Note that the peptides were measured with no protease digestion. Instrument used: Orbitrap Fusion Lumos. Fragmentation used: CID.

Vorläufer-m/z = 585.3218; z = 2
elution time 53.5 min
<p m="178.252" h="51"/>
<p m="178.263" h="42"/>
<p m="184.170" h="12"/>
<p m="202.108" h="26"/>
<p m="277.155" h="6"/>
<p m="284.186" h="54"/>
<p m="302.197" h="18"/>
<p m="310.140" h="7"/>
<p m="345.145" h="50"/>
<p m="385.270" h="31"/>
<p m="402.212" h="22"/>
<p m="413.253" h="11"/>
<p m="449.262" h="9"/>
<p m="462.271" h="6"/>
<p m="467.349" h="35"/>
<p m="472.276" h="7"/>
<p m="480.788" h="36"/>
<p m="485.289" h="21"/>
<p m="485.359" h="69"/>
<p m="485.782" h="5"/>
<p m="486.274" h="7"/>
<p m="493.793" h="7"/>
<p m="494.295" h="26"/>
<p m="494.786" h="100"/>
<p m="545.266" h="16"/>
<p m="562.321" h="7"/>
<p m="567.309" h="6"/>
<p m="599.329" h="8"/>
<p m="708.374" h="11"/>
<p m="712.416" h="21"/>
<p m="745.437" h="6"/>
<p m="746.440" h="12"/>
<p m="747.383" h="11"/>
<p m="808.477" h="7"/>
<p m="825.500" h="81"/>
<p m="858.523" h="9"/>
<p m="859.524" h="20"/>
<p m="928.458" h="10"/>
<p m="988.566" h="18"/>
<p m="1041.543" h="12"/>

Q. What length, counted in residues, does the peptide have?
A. 9 residues in total.

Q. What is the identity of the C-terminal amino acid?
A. Tyrosine, symbol Y.

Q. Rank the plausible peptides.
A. KIGYHLLYY [99%]

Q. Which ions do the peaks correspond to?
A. 345.145 -> y2; 708.374 -> y5; 928.458 -> y7; 1041.543 -> y8; 462.271 -> b4; 599.329 -> b5; 712.416 -> b6; 825.500 -> b7; 413.253 -> b7++; 988.566 -> b8; 494.786 -> b8++; 808.477 -> b7-NH3; 485.782 -> b8-H2O++; 486.274 -> b8-NH3++

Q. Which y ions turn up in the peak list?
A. y2, y5, y7 and y8.

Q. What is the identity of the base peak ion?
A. Identity of m/z 494.786: b8++ - the first 8 residues (KIGYHLLY), charge 2+.

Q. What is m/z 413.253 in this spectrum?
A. The m/z 413.253 peak is b7++, meaning the first 7 residues (KIGYHLL), charge 2+.